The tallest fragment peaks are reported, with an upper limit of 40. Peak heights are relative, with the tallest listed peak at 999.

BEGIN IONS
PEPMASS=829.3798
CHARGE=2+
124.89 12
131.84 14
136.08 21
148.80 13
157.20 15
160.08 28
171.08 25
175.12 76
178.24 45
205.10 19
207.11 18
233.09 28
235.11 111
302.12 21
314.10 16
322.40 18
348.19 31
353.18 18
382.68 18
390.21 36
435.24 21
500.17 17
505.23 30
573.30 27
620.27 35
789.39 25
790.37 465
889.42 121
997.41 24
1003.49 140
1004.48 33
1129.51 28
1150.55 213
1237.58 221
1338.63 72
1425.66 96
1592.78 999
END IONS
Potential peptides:
1. MTSTSFNVGLN[Deamidated]DNTR: confident
Chemical formula: C67H108N20O27S; Monoisotopic mass: 1656.7413 Da; Explained intensity: 54%; Bonds covered: 11 of 14; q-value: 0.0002; Source protein: Microtubule-associated protein Jupiter (LOC113499617, A0A7E5W639); Position in protein: 14-28; Order not shown by the fragments: M1-T2, G9-L10, N13-T14
Fragment matches: 175.12 y1, 205.10 a2, 207.11 internal SF-28, 233.09 b2, 235.11 internal SF, 302.12 b3-18, 390.21 y3, 505.23 y4, 620.27 y5, 790.37 y7, 889.42 y8, 1003.49 y9, 1150.55 y10, 1237.58 y11, 1338.63 y12, 1425.66 y13

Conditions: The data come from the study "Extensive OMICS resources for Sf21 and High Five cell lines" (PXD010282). Species listed for the study: Spodoptera frugiperda and Trichoplusia ni. The enzyme used for digestion was trypsin. These are deconvoluted peaks, so an ion of higher charge, the precursor included, can appear at its 1+ m/z.